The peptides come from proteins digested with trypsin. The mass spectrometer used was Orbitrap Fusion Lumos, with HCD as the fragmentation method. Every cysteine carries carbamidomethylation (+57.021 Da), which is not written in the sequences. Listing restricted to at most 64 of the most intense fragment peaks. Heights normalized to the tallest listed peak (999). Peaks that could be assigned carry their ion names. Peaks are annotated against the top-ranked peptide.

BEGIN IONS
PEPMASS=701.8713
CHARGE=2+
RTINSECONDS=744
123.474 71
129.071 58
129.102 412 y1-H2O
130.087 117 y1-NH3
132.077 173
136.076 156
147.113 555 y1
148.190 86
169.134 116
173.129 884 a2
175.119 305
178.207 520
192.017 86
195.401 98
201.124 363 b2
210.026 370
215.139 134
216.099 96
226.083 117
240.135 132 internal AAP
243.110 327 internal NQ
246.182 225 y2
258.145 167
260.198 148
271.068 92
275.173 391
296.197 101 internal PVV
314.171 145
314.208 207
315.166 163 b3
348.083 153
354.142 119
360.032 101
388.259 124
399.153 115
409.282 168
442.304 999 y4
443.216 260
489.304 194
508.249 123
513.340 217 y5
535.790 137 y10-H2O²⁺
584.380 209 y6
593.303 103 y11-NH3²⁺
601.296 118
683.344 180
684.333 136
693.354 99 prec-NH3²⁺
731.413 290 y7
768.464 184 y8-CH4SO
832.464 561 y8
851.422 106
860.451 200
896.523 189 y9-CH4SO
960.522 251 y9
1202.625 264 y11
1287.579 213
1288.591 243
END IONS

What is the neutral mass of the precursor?
A neutral mass of 1401.728 Da follows from (m/z − 1.00728) × 2.

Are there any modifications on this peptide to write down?
Yes, report oxidation on M7.

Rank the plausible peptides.
TVNQQTM(ox)AAPVVK - 99%

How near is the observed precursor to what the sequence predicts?
Error -0.4 ppm vs. calculated m/z 701.8716.

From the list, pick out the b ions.
b2 and b3.

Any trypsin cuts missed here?
No, none.

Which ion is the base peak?
The peak at m/z 442.304 belongs to y4, i.e. the last 4 residues (PVVK), charge 1+.